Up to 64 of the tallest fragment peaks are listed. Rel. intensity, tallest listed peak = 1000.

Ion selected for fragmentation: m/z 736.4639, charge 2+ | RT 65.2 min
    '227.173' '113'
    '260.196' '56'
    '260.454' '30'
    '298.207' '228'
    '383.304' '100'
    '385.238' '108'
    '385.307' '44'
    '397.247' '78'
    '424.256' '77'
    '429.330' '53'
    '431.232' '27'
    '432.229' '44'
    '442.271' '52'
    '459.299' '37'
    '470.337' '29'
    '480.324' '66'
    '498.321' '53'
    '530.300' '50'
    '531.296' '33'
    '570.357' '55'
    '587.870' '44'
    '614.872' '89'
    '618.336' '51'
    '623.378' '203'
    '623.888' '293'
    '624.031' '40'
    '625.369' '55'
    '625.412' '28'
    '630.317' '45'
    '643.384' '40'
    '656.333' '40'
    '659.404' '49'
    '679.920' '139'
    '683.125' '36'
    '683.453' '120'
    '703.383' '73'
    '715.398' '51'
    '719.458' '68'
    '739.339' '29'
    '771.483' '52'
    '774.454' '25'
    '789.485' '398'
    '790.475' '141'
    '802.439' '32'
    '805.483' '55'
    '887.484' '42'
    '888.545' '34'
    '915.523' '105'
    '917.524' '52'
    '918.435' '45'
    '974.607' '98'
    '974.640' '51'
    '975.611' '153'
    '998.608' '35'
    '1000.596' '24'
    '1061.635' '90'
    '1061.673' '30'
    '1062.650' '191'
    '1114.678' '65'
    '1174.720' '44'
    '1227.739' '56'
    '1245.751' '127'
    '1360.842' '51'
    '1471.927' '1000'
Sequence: ILAISGKPGLYVLK
Confidence: 0.99
Modified residues: none; Calculated monoisotopic mass: 1470.9174 Da; Precursor error: -2.8 ppm; Explained intensity: 52%; Backbone bonds with an ion: 8 of 13; Observed mass: 1470.913 Da; Order not shown by the fragments: P8-V12, L13-K14
Labelled peaks:
227.173	b2
260.196	y2
298.207	b3
459.299	y8^2
480.324	b5-H2O
498.321	b5
530.300	internal PGLYV
587.870	y11^2
614.872	y12-NH3^2
623.378	y12^2
643.384	internal PGLYVL
679.920	y13^2
683.453	b7
789.485	y7
974.607	y9
1061.635	y10
1174.720	y11
1227.739	y12-H2O
1245.751	y12
1471.927	p

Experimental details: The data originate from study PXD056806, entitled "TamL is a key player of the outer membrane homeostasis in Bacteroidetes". Sample source (organism): Flavobacterium johnsoniae. Conditions of this sample: medium: CYE medium. Protein digestion was performed with trypsin. Spectrometer: timsTOF Pro.